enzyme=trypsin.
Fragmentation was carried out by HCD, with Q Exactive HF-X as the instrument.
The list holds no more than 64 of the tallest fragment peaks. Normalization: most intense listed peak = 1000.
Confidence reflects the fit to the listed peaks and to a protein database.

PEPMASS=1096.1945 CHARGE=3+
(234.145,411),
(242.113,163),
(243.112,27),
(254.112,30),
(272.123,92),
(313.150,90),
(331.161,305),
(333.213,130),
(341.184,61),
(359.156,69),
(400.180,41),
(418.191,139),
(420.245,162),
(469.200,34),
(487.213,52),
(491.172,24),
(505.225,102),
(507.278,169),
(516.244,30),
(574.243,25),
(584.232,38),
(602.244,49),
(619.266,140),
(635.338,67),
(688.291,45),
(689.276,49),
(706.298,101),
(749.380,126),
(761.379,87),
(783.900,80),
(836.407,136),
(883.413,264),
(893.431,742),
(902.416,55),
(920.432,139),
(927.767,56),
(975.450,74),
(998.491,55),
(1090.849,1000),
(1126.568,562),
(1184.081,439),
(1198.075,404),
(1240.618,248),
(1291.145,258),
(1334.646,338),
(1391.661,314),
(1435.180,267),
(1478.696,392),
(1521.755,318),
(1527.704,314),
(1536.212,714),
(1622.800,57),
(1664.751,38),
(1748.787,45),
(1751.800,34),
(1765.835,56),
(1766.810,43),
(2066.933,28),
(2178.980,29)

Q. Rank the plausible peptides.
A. SKDSSNSTLDLSGSRETPSSMLLGSNQSSVSK (99%)

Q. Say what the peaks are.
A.
- y2, 234.145
- PSS-H2O internal, 254.112
- PSS internal, 272.123
- b3-H2O, 313.150
- b3, 331.161
- y3, 333.213
- b4-H2O, 400.180
- b4, 418.191
- y4, 420.245
- b5-H2O, 487.213
- b5, 505.225
- y5, 507.278
- b6-NH3, 602.244
- b6, 619.266
- y6, 635.338
- b7-H2O, 688.291
- b7-NH3, 689.276
- b7, 706.298
- y7, 749.380
- y15++, 761.379
- y8, 836.407
- b17++, 883.413
- y9, 893.431
- b9-H2O, 902.416
- b9, 920.432
- b19++, 975.450
- y22++, 1126.568
- y23++, 1184.081
- y24++, 1240.618
- y25++, 1291.145
- y26++, 1334.646
- y27++, 1391.661
- y28++, 1435.180
- y29++, 1478.696
- y15, 1521.755
- y30-NH3++, 1527.704
- y30++, 1536.212
- y16, 1622.800
- b16, 1664.751
- b17-NH3, 1748.787
- b17, 1765.835

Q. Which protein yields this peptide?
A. Protein kinase C binding protein 1 (Zmynd8, Q80Y82), residues 1150 to 1181.

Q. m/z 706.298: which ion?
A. Peak m/z 706.298 -> b7: the first 7 residues (SKDSSNS), charge 1+.

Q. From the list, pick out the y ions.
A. y2, y3, y4, y5, y6, y7, y8, y9, y15, y16, y22, y23, y24, y25, y26, y27, y28, y29 and y30.